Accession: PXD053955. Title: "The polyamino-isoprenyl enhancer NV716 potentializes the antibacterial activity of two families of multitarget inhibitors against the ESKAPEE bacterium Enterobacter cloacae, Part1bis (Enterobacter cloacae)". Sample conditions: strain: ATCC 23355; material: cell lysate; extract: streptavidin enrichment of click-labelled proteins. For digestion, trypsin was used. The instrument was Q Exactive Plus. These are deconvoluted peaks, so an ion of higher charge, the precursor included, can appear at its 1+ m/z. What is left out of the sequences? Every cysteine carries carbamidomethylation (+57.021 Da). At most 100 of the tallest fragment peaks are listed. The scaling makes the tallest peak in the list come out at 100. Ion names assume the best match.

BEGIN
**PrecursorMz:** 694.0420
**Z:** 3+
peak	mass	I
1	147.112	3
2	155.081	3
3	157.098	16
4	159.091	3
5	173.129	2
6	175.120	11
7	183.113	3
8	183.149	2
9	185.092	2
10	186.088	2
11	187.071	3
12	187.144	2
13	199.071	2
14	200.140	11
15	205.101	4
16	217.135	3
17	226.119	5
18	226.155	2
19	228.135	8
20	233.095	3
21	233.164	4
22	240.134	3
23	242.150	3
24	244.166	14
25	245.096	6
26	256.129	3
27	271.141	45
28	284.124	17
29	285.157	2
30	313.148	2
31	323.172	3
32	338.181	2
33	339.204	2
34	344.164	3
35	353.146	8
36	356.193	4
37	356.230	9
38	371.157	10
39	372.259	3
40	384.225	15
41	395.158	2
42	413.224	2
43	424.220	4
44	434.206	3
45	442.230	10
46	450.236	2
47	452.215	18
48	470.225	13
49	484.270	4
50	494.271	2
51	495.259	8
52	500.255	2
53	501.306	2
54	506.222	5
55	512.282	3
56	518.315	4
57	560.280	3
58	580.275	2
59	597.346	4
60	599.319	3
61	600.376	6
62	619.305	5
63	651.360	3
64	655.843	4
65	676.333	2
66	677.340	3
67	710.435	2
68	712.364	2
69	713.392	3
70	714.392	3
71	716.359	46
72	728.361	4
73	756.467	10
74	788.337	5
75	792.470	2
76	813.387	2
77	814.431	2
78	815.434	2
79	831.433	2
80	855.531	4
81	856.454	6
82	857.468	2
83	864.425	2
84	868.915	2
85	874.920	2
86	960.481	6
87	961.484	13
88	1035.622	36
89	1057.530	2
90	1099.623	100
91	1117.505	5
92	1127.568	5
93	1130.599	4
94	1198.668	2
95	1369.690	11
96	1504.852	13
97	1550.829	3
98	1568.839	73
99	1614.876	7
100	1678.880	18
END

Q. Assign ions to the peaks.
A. y10 at 1099.62 | y15 at 1568.84 | b3 at 271.14 | y10-CH4SO at 1035.62 | y16-H2O at 1678.88 | int(PGE) at 284.12 | b2 at 157.10 | b4 at 384.23 | y2 at 244.17 | int(PGESV) at 470.23 | int(NL-CO) at 200.14 | y7 at 756.47 | int(PGES) at 371.16 | a4 at 356.23 | b5-NH3 at 495.26 | int(NL) at 228.14 | int(PM(ox)) at 245.10 | y5 at 600.38 | int(QP) at 226.12 | y8 at 855.53 | y4-NH3 at 484.27 | int(NLQ) at 356.19 | y4-H2O++ at 242.15 | y3 at 372.26 | y15-H2O at 1550.83 | int(VPM(ox)) at 344.16 | b5 at 512.28 | int(PM(ox)VGVV) at 599.32 | y1 at 147.11 | int(GE) at 187.07 | int(PG) at 155.08 | y2-H2O at 226.16 | b9-H2O at 864.43 | b5-H2O at 494.27 | int(LQP) at 339.20 | y11 at 1198.67 | y4 at 501.31 | int(PM(ox)VGV) at 500.26

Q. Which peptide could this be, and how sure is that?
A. GVNLQPGESVPM(ox)VGVVEKPK - 0.99

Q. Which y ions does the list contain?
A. y1, y2, y3, y4, y5, y7, y8, y10, y11 and y15.